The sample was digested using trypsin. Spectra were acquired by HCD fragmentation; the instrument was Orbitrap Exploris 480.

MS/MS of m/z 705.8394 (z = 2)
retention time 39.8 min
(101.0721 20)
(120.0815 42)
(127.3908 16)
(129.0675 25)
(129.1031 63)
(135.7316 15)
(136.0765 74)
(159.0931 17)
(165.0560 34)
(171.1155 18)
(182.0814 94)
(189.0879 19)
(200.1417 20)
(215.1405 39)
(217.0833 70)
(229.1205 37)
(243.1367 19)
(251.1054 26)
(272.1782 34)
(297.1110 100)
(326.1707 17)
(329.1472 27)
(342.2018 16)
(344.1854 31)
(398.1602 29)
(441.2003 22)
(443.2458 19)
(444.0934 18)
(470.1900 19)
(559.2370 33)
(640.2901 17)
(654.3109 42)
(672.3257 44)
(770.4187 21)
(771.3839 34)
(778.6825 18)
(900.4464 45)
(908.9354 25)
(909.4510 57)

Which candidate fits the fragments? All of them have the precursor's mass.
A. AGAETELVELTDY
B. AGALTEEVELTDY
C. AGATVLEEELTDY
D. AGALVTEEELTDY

A
Counting the matched b and y ions gives 10 for A, 8 for B, 7 for C and 7 for D.

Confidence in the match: very high
Peaks accounted for: 101.0721 = a2 | 129.0675 = b2 | 136.0765 = immonium Y | 182.0814 = y1 | 189.0879 = internal TD-CO | 215.1405 = internal LT | 217.0833 = internal TD | 229.1205 = internal VE | 243.1367 = internal EL | 297.1110 = y2 | 329.1472 = b4 | 344.1854 = internal TEL | 398.1602 = y3 | 559.2370 = b6 | 640.2901 = y5 | 654.3109 = b7-H2O | 672.3257 = b7 | 771.3839 = b8 | 900.4464 = b9